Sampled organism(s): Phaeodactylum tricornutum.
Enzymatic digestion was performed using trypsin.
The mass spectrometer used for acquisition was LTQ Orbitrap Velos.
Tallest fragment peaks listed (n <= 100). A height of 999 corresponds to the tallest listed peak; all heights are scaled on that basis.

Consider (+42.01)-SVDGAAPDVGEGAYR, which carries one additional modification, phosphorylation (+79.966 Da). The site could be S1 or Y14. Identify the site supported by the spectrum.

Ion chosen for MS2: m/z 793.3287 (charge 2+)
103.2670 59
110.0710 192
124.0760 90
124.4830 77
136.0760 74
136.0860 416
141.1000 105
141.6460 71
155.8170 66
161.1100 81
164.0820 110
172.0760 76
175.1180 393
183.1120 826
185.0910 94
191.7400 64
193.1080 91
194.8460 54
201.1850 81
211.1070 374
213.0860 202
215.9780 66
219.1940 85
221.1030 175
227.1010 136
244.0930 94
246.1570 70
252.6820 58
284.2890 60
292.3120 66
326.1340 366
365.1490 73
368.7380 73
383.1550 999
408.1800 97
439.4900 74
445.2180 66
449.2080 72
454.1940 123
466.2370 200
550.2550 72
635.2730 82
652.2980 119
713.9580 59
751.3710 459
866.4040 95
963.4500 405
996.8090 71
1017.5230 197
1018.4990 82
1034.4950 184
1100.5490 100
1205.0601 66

y4 at 466.2370, y7 at 751.3710 and y9 at 963.4500 can be explained by S1 but not by Y14. The peptide is (+42.01)-S(+79.97)VDGAAPDVGEGAYR, with the modification on S1.

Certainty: almost certain, 99%
Labelled peaks: 383.16 is b4-H3PO4; 751.37 is y7; 963.45 is y9; 175.12 is y1; 211.11 is b2-H3PO4; 326.13 is b3-H3PO4; 213.09 is int. PD; 466.24 is y4; 1034.50 is y10; 454.19 is b5-H3PO4; 652.30 is y6; 866.40 is y8; 244.09 is int. DGA; 185.09 is int. PD-CO; 635.27 is y6-NH3; 136.08 is Y immonium; 449.21 is y4-NH3